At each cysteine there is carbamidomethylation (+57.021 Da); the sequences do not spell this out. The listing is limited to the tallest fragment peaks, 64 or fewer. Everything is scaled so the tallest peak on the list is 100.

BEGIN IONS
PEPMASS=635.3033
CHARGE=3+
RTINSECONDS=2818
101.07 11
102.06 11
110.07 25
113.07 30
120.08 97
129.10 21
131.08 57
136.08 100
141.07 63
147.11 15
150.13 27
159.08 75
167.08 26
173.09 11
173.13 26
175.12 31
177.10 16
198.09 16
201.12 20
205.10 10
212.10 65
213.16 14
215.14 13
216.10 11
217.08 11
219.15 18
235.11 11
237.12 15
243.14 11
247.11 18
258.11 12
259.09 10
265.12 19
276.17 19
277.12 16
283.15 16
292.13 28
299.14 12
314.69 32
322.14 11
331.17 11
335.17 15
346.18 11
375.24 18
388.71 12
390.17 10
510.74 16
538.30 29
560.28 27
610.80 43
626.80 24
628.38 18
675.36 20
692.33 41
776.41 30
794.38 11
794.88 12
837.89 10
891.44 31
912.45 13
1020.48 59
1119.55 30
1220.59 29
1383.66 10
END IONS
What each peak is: 102.06 = imm(E); 110.07 = imm(H); 120.08 = imm(F); 131.08 = a2; 136.08 = imm(Y); 141.07 = b2-18; 159.08 = b2; 173.09 = internal TA; 173.13 = internal TV-28; 175.12 = y1; 177.10 = internal GF-28; 198.09 = internal ASG-18; 201.12 = internal TV; 205.10 = internal GF; 212.10 = b3-18; 216.10 = internal ASG; 217.08 = internal DT; 237.12 = internal YT-28; 247.11 = internal YT-18; 265.12 = internal YT; 276.17 = y2; 292.13 = internal SGF; 299.14 = b4-18; 375.24 = y3; 388.71 = y6^2+; 510.74 = y8^2+; 538.30 = y4; 560.28 = y9^2+; 610.80 = y10^2+; 675.36 = y5; 692.33 = y11^2+; 776.41 = y6; 794.38 = y13^2+; 794.88 = y13^2+ iso1; 837.89 = y14^2+; 891.44 = y7; 1020.48 = y8; 1119.55 = y9; 1220.59 = y10; 1383.66 = y11
Top hit: GTASGFYTVEDTHYVTR (prob. 0.99)
Formula: C84H122N22O29
Explained intensity: 75%
Protein's organism: Homo sapiens
Measured neutral mass: 1902.888 Da
Peptide ends: one end was not made by the enzyme
Order taken from the database: G1-T2, G5-F6

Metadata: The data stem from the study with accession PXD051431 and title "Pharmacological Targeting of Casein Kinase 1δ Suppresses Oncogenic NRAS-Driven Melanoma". organism=Homo sapiens. Experimental condition: strain: SK-MEL-103; material: cells; treatment: bait: FLAG-S-NRAS Q61R; extract: tandem affinity purification (anti-FLAG then S-protein). The peptides result from digestion with trypsin. Instrument = Q Exactive; fragmentation = HCD.